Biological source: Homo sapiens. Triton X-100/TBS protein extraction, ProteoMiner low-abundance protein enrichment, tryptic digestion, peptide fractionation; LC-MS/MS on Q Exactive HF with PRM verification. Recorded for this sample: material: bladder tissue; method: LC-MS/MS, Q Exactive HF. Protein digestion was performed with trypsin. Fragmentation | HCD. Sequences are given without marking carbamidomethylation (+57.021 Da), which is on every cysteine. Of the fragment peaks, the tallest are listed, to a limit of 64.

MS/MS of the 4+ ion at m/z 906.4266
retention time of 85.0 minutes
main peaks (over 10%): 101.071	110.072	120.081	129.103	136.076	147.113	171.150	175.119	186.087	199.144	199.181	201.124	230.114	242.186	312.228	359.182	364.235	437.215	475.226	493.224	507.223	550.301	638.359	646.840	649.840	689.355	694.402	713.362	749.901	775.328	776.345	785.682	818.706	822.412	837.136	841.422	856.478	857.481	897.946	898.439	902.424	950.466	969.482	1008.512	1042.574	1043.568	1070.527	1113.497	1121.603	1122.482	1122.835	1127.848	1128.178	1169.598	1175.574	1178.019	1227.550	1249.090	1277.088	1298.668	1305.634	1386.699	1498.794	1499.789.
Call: LKECEDTHLGEEVDRNWNEVVTQQYLFDR
Conf.: 99%
Modified residues: only the fixed ones | Chemical formula: C156H236N44O54S | Monoisotopic mass: 3621.6794 Da | Error: -0.6 ppm | Explained intensity: 54% | Species: Homo sapiens | Precursor neutral mass: 3621.677 Da | Order taken from the database: L1-K2, E3-D6, T7-H8, G10-N18, F27-D28
Fragment ions: 175.119 y1, 437.215 y3, 550.301 y4, 713.362 y5, 841.422 y6, 969.482 y7, 1070.527 y8, 1169.598 y9, 1249.090 y20²⁺, 1305.634 y21²⁺, 1127.848 y27³⁺, 242.186 b2, 775.328 b6, 507.223 b8²⁺, 1113.497 b18²⁺, 1178.019 b19²⁺, 785.682 b19³⁺, 1227.550 b20²⁺, 818.706 b20³⁺, 1277.088 b21²⁺, 171.150 VV-CO internal, 199.144 VV internal, 201.124 VT internal, 230.114 TQ internal, 101.071 immonium Q, 110.072 immonium H, 120.081 immonium F, 136.076 immonium Y, 1128.178 y27³⁺+i